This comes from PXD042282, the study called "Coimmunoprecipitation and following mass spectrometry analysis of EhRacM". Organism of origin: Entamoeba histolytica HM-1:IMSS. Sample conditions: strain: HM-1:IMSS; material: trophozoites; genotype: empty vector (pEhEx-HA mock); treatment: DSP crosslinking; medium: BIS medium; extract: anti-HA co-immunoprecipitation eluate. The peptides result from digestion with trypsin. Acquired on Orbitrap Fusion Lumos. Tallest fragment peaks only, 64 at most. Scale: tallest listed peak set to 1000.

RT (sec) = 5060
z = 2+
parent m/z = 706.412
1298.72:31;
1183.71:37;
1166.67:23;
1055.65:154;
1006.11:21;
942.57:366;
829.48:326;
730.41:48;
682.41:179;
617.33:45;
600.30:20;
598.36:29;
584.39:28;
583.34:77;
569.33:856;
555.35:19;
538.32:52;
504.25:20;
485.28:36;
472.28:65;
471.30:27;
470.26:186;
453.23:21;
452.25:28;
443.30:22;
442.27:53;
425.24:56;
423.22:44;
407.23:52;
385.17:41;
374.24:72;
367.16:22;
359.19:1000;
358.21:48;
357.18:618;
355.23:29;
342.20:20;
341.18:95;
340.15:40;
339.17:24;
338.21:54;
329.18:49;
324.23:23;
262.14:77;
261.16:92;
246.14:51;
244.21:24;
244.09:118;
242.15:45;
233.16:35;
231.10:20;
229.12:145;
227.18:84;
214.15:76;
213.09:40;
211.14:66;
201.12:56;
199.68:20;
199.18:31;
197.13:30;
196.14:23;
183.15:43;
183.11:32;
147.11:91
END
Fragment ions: 147.11 (y1 +K), 262.14 (y2 +D), 359.19 (y3 +P), 472.28 (y4 +L), 569.33 (y5 +P), 682.41 (y6 +I), 829.48 (y7 +F), 942.57 (y8 +L), 1055.65 (y9 +L), 1183.71 (y10 +Q), 229.12 (b2 +LD), 357.18 (b3 +Q), 470.26 (b4 +L), 583.34 (b5 +L), 730.41 (b6 +F), 341.18 (y3-H2O), 1166.67 (y10-NH3), 339.17 (b3-H2O), 340.15 (b3-NH3), 452.25 (b4-H2O), 453.23 (b4-NH3), 201.12 (a2), 329.18 (a3), 442.27 (a4), 555.35 (a5), 183.15 (int. IP-CO), 199.18 (int. LL-CO), 211.14 (int. IP), 213.09 (int. PD), 214.15 (int. QL-CO), 227.18 (int. LL), 233.16 (int. LF-CO), 242.15 (int. QL), 244.09 (int. DQ), 261.16 (int. LF), 324.23 (int. IPL), 355.23 (int. QLL), 358.21 (int. FIP), 374.24 (int. LLF), 423.22 (int. PLPD), 471.30 (int. LFIP)
Candidate sequences:
1. LDQLLFIPLPDK, probability 99%
Modifications: none; Formula: C68H110N14O18; Calculated monoisotopic mass: 1410.8123 Da; Matched intensity: 88%; Cleavages seen: 10 of 11; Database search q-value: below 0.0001; Source protein: Cdc48-like protein, putative (EHI_176970, C4LY22); Residues: 638-649; Organism: Entamoeba histolytica; Stretches of unproven order: L1-D2